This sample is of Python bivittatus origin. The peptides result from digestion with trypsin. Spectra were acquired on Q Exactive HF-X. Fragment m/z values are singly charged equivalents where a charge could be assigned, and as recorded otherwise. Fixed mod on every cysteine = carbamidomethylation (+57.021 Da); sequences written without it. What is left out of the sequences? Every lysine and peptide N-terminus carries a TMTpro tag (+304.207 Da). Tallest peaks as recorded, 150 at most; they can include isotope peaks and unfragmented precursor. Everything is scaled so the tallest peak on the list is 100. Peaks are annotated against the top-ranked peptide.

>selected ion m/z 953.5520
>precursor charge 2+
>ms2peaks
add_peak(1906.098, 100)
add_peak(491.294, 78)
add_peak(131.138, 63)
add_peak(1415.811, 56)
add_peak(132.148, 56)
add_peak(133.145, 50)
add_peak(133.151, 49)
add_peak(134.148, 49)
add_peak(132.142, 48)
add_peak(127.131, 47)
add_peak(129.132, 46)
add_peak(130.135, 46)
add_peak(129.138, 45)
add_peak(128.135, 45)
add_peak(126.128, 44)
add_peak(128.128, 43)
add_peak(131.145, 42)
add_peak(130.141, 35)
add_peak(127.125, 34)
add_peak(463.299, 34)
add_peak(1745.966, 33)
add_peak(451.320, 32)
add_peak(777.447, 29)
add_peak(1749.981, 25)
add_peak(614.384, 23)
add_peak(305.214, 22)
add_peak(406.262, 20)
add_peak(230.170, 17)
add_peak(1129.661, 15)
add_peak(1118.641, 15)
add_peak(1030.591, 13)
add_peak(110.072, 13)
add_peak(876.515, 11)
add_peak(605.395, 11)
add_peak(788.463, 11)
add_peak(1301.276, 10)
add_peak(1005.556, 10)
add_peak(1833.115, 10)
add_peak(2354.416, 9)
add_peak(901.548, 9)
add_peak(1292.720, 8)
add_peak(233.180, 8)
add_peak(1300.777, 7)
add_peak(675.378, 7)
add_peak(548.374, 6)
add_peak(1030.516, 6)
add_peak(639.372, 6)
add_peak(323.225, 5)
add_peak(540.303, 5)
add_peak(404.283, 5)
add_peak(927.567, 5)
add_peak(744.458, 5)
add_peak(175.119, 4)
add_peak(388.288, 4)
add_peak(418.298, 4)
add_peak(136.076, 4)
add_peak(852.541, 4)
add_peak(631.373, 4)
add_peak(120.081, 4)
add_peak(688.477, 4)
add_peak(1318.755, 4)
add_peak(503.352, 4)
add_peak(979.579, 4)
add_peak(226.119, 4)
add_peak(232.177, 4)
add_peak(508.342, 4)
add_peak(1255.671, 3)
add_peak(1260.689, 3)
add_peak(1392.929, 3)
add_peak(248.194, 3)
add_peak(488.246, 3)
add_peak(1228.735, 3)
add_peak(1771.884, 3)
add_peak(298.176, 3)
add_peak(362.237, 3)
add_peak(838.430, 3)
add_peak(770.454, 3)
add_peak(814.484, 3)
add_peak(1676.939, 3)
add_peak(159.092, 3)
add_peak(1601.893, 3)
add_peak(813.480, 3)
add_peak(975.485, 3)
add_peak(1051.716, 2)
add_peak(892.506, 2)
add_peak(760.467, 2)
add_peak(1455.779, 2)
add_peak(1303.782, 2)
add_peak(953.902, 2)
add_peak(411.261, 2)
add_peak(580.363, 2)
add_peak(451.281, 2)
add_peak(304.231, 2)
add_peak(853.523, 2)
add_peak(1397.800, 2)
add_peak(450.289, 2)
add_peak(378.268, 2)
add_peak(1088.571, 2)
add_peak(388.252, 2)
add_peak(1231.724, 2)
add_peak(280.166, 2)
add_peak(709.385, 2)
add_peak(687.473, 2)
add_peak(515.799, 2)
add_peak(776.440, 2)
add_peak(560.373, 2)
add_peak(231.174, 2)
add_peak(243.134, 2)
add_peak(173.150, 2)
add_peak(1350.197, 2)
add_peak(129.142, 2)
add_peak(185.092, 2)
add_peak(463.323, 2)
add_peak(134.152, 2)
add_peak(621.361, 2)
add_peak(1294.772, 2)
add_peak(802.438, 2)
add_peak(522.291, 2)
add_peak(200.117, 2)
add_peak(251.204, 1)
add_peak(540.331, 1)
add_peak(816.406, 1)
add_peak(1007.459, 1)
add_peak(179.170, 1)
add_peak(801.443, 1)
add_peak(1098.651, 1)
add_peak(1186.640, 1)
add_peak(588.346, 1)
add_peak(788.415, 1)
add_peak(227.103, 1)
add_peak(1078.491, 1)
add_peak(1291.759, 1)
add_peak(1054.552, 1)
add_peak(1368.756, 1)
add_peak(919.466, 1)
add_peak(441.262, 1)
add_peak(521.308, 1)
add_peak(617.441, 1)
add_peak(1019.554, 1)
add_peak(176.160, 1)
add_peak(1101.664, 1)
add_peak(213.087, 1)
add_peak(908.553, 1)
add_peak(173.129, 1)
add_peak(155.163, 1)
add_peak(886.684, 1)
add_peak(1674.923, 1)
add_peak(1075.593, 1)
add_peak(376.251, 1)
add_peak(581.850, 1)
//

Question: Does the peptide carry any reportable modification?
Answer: None to report.

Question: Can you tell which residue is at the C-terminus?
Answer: It is lysine (K).

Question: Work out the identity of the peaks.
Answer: 451.320 -> y1+ | 614.384 -> y2+ | 777.447 -> y3+ | 876.515 -> y4+ | 1005.556 -> y5+ | 1118.641 -> y6+ | 1231.724 -> y7+ | 1318.755 -> y8+ | 1415.811 -> y9+ | 491.294 -> b1+ | 588.346 -> b2+ | 675.378 -> b3+ | 788.463 -> b4+ | 901.548 -> b5+ | 1030.591 -> b6+ | 1129.661 -> b7+ | 1292.720 -> b8+ | 1455.779 -> b9+ | 1397.800 -> y9-H2O+ | 770.454 -> b4-H2O+ | 463.299 -> a1+ | 760.467 -> a4+ | 1101.664 -> a7+ | 1906.098 -> prec+ | 185.092 -> internal PS | 243.134 -> internal LE | 280.166 -> internal PSI-H2O | 298.176 -> internal PSI | 411.261 -> internal PSIL | 540.303 -> internal PSILE | 639.372 -> internal PSILEV | 136.076 -> imm. Y | 159.092 -> imm. W | 305.214 -> tag ion | 126.128 -> tag reporter | 127.125 -> tag reporter | 127.131 -> tag reporter | 128.128 -> tag reporter | 128.135 -> tag reporter | 129.132 -> tag reporter | 129.138 -> tag reporter | 129.142 -> tag reporter | 130.135 -> tag reporter | 130.141 -> tag reporter | 131.138 -> tag reporter | 131.145 -> tag reporter | 132.142 -> tag reporter | 132.148 -> tag reporter | 133.145 -> tag reporter | 133.151 -> tag reporter | 134.148 -> tag reporter | 134.152 -> tag reporter

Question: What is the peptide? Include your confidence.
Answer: WPSILEVYYK (confidence 99%)

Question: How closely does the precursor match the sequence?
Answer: Error in ppm: -0.1 (calculated m/z 953.5521).

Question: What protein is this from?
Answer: LOW QUALITY PROTEIN: protein CEBPZOS (CEBPZOS, A0A9F5ING1), residues 61 to 70.

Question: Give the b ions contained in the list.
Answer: b1, b2, b3, b4, b5, b6, b7, b8 and b9.

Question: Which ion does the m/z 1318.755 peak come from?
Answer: Ion y8+ is the peak at m/z 1318.755: the last 8 residues (SILEVYYK), charge 1+.